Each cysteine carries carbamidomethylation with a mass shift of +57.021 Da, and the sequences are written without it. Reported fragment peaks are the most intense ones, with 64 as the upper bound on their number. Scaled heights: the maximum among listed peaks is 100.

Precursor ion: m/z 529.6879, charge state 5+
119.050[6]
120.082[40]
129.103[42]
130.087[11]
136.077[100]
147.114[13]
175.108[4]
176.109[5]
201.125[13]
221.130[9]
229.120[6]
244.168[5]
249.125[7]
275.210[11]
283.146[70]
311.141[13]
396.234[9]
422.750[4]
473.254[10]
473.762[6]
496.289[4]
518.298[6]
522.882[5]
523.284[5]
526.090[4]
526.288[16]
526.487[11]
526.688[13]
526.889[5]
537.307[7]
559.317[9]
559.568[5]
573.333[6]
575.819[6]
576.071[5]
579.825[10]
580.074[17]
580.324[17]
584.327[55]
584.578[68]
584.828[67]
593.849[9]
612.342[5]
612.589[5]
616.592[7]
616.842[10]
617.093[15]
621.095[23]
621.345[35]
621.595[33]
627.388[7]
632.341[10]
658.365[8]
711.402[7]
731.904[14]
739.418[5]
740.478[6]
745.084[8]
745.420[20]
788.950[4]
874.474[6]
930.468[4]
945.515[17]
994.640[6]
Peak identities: 147.114 (y(1) +K), 275.210 (y(2) +K), 518.298 (y(4) +NE), 632.341 (y(5) +N), 745.420 (y(6) +L), 874.474 (y(7) +E), 945.515 (y(8) +A), 473.254 (y(8)^2+), 537.307 (y(9)^2+ +K), 593.849 (y(10)^2+ +L), 396.234 (y(10)^3+), 658.365 (y(11)^2+ +E), 731.904 (y(12)^2+ +F), 711.402 (y(18)^3+), 745.084 (y(19)^3+ +T), 311.141 (b(2) +YF), 129.103 (y(1)-H2O), 130.087 (y(1)-NH3), 283.146 (a(2)), 526.090 (prec-H2O^5+), 526.288 (prec-NH3^5+), 221.130 (int(FT-CO)), 249.125 (int(FT)), 120.082 (F immonium), 136.077 (Y immonium), 526.487 (prec-NH3^5+ isotope), 526.688 (prec-NH3^5+ 2nd isotope), 526.889 (prec-NH3^5+ 3rd isotope)
Likeliest peptide: YFTTNKKGEIFELKAELNNEKK
Est. probability: 99%
Mods: none
Formula: C120H190N30O37
Intensity explained: 50%
Bond coverage: 14 of 21
Source protein: AP-2 complex subunit beta (AP2B1, P63010)
Observed mass: 2643.403 Da
Stretches of unproven order: Y1-F2, N5-I10, N19-E20

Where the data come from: The sample originates from Homo sapiens. Proteolysis was carried out with trypsin. Fragmentation | HCD.